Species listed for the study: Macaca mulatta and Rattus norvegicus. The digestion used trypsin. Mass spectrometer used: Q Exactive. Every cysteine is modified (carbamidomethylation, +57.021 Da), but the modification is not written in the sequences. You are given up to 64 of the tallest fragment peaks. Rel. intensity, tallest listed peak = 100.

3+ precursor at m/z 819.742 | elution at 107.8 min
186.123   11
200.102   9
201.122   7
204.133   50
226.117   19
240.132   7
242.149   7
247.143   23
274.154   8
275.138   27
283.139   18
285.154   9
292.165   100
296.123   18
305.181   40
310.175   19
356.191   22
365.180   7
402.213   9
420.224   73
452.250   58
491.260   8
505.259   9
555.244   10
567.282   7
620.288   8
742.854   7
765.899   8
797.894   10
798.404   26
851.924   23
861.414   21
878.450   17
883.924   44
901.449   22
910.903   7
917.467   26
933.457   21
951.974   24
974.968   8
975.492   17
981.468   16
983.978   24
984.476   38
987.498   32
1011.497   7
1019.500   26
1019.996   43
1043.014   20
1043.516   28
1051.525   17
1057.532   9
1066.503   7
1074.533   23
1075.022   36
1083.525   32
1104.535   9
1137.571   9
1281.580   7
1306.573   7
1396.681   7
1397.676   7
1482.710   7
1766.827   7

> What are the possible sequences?
YKQATVGDINTERPGM[Oxidation]LDFTGK
How sure: 99%

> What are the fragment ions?
204.133  y2 +GK
305.181  y3 +T
452.250  y4 +F
567.282  y5 +D
981.468  y9
1137.571  y10 +R
797.894  y14 2+
1766.827  y16 +GD
883.924  y16 2+
933.457  y17 2+ +V
983.978  y18 2+ +T
1019.500  y19 2+ +A
1083.525  y20 2+ +Q
292.165  b2 +YK
420.224  b3 +Q
491.260  b4 +A
186.123  y2-H2O
917.467  y9-CH4SO
765.899  y14-CH4SO 2+
851.924  y16-CH4SO 2+
951.974  y18-CH4SO 2+
974.968  y18-H2O 2+
987.498  y19-CH4SO 2+
1051.525  y20-CH4SO 2+
1075.022  y20-NH3 2+
274.154  b2-H2O
275.138  b2-NH3
402.213  b3-H2O
798.404  precursor-CH4SO 3+
200.102  QA internal
201.122  TV internal
984.476  y18 2+ 13C
1019.996  y19 2+ 13C

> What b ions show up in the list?
b2, b3 and b4.